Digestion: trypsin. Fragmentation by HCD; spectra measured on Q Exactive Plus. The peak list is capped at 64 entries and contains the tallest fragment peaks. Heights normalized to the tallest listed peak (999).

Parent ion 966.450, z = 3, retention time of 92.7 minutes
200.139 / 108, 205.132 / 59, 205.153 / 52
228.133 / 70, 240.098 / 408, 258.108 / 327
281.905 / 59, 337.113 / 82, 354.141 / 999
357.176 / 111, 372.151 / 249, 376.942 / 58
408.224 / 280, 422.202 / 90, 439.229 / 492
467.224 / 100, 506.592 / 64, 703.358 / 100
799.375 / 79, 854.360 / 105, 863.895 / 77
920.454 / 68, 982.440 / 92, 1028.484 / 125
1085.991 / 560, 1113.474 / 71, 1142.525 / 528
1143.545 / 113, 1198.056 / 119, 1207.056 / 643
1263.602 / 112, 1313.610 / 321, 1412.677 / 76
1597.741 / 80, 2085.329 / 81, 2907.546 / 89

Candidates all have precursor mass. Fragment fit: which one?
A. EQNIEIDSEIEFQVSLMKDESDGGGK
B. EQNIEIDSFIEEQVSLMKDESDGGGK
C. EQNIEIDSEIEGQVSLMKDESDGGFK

(C)
Matched fragment ions of the b and y series: 11 for A, 7 for B and 17 for C.

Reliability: 0.99
Peak annotations: 200.139 = int. NI-28; 228.133 = int. NI; 240.098 = b2-18; 258.108 = b2; 354.141 = b3-18; 357.176 = int. NIE; 372.151 = b3; 408.224 = y4; 467.224 = b4-18; 799.375 = y15(2+); 854.360 = y8; 863.895 = y16(2+); 920.454 = y17(2+); 982.440 = y9; 1028.484 = y19(2+); 1085.991 = y20(2+); 1113.474 = y10; 1142.525 = y21(2+); 1198.056 = y22-18(2+); 1207.056 = y22(2+); 1263.602 = y23(2+); 1313.610 = y12; 1412.677 = y13; 1597.741 = y15